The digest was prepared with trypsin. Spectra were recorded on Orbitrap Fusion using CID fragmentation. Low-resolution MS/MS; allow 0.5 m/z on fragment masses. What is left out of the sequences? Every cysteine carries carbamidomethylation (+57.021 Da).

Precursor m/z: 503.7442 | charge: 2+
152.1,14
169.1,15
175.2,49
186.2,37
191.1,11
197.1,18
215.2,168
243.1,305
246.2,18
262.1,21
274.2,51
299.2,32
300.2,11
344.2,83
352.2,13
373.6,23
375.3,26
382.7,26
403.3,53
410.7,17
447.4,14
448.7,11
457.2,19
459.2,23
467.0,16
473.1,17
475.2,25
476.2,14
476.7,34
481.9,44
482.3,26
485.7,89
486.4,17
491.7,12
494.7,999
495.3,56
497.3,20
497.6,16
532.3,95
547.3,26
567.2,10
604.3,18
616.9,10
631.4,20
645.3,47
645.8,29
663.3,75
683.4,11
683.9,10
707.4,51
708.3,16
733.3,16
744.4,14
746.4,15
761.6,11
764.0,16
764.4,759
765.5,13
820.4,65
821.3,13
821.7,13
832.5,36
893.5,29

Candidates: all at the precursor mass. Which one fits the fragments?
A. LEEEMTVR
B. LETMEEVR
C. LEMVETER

Selected: B, LETMEEVR.

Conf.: 0.99
Assigned peaks:
- 494.7: prec-H2O++
- 764.4: y6
- 243.1: b2
- 215.2: a2
- 532.3: y4
- 344.2: b3
- 663.3: y5
- 403.3: y3
- 274.2: y2
- 175.2: y1
- 645.3: y5-H2O
- 832.5: b7
- 893.5: y7
- 382.7: y6++
- 475.2: b4
- 765.5: y6 isotope